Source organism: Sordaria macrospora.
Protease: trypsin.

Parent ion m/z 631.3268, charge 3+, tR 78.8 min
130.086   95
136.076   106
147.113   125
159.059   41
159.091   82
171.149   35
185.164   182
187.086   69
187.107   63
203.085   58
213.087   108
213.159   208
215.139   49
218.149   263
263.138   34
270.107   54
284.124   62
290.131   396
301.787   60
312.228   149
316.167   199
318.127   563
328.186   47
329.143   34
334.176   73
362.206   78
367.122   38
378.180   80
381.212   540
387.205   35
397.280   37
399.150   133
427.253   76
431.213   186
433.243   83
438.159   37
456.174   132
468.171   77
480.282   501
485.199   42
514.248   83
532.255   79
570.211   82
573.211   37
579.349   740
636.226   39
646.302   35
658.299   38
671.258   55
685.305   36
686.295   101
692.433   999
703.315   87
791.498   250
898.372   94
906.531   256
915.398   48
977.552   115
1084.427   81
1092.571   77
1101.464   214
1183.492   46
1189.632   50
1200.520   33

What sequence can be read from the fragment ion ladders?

Since the precursor at m/z 631.3268 has charge 3+, its neutral mass is 1890.959 Da.

The y ions, taken from the C-terminus, build up from water plus a proton (19.018):
y1 147.113: +128.095 = K
y2 218.149: +71.036 = A
y3 381.212: +163.063 = Y
y4 480.282: +99.070 = V
y5 579.349: +99.067 = V
y6 692.433: +113.084 = L/I
y7 791.498: +99.065 = V
y8 906.531: +115.033 = D
y9 977.552: +71.021 = A
y11 1189.632: +212.080 = a gap that may be D + P (this step gives no order)
From the final y ion to the whole peptide (MH+): 702.33 = an unassigned stretch

b ions: N-terminus first, starting mass one proton (1.007):
b2 318.127: +317.120 = a gap that may be M + W (this step gives no order)
b3 431.213: +113.086 = L/I
b4 532.255: +101.042 = T
b5 646.302: +114.047 = N
b6 703.315: +57.013 = G
b8 915.398: +212.083 = a gap that may be D + P (this step gives no order)
b? 1101.464: +186.066 = a gap that may be W, or A + D, or E + G (this step gives no order)
b? 1200.520: +99.056 = V

That gives [gap 317.120]LTNG[gap 212.083]ADVLVVYAK; these steps do not settle the rest. Mass does not tell L from I, so L stands for either.

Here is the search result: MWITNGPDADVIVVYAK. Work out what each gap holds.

MW accounts for the 317.120 gap (calc. 317.120).
PD accounts for the 212.083 gap (calc. 212.080).
The whole peptide comes to 1890.955 Da, against 1890.959 measured.

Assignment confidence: very strong, 99%
Fragment annotation:
- 130.086: y(1)-NH3
- 136.076: Imm-Y
- 147.113: y(1)
- 159.091: Imm-W
- 185.164: int. VI-CO
- 213.087: int. PD
- 213.159: int. VI
- 215.139: int. IT
- 218.149: y(2)
- 263.138: int. VY
- 270.107: int. GPD
- 284.124: int. PDA
- 290.131: a(2)
- 312.228: int. VIV
- 318.127: b(2)
- 328.186: int. DVI
- 334.176: int. VYA
- 362.206: int. VVY
- 381.212: y(3)
- 399.150: int. PDAD
- 427.253: int. DVIV
- 431.213: b(3)
- 433.243: int. VVYA
- 480.282: y(4)
- 514.248: b(4)-H2O
- 532.255: b(4)
- 579.349: y(5)
- 646.302: b(5)
- 685.305: b(6)-H2O
- 686.295: b(6)-NH3
- 692.433: y(6)
- 703.315: b(6)
- 791.498: y(7)
- 898.372: b(8)-NH3
- 906.531: y(8)
- 915.398: b(8)
- 977.552: y(9)
- 1084.427: b(10)-NH3
- 1101.464: b(10)
- 1183.492: b(11)-NH3
- 1189.632: y(11)
- 1200.520: b(11)